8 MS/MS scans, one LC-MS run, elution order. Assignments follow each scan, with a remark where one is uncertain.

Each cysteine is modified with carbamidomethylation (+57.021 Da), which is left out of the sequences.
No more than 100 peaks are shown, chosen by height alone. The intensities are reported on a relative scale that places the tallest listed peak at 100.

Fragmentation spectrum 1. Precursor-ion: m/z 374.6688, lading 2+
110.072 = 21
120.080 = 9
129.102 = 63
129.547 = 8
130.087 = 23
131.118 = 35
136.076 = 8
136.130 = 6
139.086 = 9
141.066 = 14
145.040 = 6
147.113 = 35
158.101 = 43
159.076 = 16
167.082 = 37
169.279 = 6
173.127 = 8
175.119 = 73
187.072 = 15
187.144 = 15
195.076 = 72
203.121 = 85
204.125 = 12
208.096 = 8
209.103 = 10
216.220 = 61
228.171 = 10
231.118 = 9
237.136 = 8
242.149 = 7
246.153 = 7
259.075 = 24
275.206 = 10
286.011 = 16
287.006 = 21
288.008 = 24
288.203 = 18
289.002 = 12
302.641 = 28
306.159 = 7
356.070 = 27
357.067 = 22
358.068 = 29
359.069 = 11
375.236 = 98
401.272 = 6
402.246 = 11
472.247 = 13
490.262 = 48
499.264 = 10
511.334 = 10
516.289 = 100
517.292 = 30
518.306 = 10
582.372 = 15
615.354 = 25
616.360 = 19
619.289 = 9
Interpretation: no peptide assigned

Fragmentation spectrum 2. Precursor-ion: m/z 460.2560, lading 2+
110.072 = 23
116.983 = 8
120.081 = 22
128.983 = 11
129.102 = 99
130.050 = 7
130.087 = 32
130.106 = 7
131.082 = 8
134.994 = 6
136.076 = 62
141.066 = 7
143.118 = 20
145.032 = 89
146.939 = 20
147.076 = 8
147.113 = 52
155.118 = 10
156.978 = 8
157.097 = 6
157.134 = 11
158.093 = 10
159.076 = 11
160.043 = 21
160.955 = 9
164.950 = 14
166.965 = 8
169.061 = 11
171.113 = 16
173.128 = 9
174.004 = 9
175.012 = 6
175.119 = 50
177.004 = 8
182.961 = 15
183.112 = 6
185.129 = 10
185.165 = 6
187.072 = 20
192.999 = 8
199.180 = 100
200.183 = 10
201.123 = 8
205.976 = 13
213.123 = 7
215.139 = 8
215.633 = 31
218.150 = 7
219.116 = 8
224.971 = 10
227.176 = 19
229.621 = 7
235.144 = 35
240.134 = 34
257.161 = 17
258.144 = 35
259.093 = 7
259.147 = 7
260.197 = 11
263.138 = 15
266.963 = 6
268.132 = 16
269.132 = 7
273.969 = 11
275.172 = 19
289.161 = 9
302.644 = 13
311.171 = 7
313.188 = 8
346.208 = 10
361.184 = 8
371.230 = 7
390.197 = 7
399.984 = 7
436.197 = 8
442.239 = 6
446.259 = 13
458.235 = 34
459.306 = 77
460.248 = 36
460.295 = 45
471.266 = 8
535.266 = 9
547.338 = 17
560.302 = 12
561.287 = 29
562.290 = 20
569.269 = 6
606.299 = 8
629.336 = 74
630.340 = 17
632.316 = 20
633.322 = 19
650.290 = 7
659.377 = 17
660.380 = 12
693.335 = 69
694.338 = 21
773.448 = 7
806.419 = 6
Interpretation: not identified

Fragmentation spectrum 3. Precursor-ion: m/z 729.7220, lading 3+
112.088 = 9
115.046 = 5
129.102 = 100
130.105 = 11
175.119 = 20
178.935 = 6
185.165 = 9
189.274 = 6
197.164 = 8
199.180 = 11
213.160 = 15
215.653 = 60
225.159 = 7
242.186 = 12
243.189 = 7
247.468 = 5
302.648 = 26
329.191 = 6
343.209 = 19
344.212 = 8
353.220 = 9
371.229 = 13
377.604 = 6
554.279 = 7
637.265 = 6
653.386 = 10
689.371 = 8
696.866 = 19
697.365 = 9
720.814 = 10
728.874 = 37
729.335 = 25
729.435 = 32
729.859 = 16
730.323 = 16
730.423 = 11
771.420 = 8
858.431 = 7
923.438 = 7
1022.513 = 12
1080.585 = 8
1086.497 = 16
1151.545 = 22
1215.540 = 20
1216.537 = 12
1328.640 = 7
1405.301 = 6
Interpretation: unknown

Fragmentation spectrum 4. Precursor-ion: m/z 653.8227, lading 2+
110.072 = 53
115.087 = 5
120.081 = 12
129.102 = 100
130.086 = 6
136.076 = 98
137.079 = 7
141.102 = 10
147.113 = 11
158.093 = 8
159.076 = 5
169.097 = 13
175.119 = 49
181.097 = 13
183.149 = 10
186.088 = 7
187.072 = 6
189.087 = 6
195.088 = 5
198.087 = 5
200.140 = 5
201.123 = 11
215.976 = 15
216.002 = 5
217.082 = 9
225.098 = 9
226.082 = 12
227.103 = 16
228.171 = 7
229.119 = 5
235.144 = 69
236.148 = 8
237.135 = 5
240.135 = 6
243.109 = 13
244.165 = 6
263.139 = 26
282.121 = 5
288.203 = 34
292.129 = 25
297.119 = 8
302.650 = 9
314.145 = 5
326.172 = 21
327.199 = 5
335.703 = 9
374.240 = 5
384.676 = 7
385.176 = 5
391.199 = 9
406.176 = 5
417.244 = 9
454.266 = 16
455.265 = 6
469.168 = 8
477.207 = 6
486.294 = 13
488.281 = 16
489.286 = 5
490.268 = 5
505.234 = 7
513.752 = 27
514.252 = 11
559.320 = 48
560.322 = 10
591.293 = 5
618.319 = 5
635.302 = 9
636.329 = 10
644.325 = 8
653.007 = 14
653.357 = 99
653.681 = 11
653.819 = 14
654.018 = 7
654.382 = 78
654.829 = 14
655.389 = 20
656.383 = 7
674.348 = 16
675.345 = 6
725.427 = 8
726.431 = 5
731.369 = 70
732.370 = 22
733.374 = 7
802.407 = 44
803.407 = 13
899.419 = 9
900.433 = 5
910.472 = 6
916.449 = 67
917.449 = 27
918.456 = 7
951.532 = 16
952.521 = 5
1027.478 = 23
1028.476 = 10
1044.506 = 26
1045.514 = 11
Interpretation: none found

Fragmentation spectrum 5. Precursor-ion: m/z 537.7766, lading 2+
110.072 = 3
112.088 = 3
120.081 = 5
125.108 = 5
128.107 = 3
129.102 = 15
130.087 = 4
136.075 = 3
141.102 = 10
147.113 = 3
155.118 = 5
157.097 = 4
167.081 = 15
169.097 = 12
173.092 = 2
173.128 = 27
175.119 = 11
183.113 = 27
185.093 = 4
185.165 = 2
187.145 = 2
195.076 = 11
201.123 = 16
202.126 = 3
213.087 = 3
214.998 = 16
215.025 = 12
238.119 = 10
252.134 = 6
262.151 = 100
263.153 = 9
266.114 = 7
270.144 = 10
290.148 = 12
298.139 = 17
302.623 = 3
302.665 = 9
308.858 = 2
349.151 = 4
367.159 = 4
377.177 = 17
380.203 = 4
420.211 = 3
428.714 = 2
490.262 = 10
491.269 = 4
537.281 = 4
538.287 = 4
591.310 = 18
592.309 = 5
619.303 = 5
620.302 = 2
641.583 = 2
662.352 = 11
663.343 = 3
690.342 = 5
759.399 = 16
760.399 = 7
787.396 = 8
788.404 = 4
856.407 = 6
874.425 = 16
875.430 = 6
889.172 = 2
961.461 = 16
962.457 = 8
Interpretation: unidentified

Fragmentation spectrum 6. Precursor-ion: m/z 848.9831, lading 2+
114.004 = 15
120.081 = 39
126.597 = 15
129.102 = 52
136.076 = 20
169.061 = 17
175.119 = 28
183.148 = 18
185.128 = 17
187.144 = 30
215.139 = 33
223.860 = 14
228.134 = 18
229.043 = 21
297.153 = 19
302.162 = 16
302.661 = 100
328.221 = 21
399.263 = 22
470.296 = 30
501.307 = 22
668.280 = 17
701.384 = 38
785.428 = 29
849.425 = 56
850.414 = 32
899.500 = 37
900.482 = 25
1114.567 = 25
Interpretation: TLLAAITNPTPESVAAK
Certainty: 90%
Taxon: Brachypodium distachyon
Explained peaks:
129.102,y1-H2O
187.144,a2
215.139,b2
328.221,b3
399.263,b4
470.296,b5
701.384,y7
899.500,y9
1114.567,y11

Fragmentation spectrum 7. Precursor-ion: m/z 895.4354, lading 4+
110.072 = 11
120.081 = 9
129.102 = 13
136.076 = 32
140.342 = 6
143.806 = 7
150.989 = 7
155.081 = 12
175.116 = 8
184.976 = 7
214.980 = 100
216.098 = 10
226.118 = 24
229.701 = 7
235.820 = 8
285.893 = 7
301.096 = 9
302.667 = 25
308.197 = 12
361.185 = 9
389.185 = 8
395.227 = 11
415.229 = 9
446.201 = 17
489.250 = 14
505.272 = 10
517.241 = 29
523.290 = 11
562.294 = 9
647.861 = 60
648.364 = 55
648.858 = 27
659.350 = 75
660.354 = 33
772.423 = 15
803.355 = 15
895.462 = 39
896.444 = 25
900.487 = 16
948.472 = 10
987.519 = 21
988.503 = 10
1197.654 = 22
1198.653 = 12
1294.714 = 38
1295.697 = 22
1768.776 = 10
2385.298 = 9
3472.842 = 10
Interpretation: EQHHDVSQGTLGMNAYPGAYGAPPLSQLPFGGGPK
Certainty: 90%
Taxon: Brachypodium distachyon
Explained peaks:
110.072,immonium H
120.081,immonium F
129.102,y1-H2O
136.076,immonium Y
155.081,int. PG
216.098,int. SQ
226.118,int. PGA
308.197,int. PPL
395.227,int. PPLS
415.229,y5
446.201,int. NAYP
517.241,int. PGAYGA
523.290,int. PPLSQ
562.294,y6
647.861,y13++
648.364,y13++ 13C
659.350,y7
660.354,y7 13C
772.423,y8
803.355,b15++
900.487,y9
987.519,y10
1197.654,y12
1198.653,y12 13C
1294.714,y13
1768.776,b16

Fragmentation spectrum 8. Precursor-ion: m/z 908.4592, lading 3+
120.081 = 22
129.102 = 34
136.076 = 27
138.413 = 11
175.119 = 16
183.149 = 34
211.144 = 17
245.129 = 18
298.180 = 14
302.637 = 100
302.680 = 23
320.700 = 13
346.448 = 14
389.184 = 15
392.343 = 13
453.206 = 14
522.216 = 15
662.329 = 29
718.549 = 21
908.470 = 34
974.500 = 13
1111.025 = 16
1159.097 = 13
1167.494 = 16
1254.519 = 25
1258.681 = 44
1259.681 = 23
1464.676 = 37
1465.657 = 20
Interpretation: not identified

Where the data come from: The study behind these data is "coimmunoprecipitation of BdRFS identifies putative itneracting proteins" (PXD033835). The sample was obtained from Brachypodium distachyon. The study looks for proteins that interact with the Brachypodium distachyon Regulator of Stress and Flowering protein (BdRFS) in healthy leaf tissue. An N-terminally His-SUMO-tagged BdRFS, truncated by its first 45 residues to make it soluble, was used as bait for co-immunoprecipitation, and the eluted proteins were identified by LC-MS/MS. Sample conditions: material: leaf; health: healthy; extract: co-immunoprecipitation eluate, in-gel trypsin digest. Peptides were generated by digestion with trypsin. The instrument in this experiment was Q Exactive HF; ions were fragmented by HCD.